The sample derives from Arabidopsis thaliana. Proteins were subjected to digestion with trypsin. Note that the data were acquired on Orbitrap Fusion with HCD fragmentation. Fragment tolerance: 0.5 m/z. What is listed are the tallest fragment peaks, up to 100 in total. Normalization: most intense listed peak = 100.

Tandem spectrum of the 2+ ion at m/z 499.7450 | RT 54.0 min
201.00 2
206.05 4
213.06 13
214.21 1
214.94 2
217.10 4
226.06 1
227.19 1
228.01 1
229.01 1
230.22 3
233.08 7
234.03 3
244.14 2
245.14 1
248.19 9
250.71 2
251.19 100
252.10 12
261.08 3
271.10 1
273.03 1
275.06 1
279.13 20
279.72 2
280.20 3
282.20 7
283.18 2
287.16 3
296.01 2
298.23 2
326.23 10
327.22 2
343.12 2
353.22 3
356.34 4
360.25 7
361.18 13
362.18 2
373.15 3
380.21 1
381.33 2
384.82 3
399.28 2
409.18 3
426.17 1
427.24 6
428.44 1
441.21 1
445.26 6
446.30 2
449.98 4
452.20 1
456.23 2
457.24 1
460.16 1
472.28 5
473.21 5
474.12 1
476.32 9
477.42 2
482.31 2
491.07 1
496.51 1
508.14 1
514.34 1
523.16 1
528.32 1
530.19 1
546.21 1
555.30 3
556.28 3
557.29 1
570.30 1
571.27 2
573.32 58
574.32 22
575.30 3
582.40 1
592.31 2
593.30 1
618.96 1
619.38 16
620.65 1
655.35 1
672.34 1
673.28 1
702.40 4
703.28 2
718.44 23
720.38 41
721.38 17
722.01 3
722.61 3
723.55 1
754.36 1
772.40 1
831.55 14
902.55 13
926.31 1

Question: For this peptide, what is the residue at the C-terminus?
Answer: K (lysine).

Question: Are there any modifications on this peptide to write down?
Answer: Modifications to report: none.

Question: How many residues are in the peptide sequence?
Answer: It contains 8 residues.

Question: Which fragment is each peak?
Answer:
y2 248.19
y3 361.18
y4 476.32
y5 573.32
y5²⁺ 287.16
y6 720.38
b2 279.13
y5-H2O 555.30
y5-NH3 556.28
y6-H2O 702.40
b2-H2O 261.08
a2 251.19
y3 isotope 362.18
y4 isotope 477.42
y5-NH3 isotope 557.29
y5 isotope 574.32
y6 isotope 721.38

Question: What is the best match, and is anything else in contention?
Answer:
1) DYFPDITK (fairly confident, 95%)

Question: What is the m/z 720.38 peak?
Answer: Assignment for m/z 720.38: y6, i.e. the last 6 residues (FPDITK), charge 1+.

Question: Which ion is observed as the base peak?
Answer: The peak at m/z 251.19 is assigned to a2, which represents the first 2 residues (DY), charge 1+, minus CO.

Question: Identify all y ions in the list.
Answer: y2, y3, y4, y5 and y6.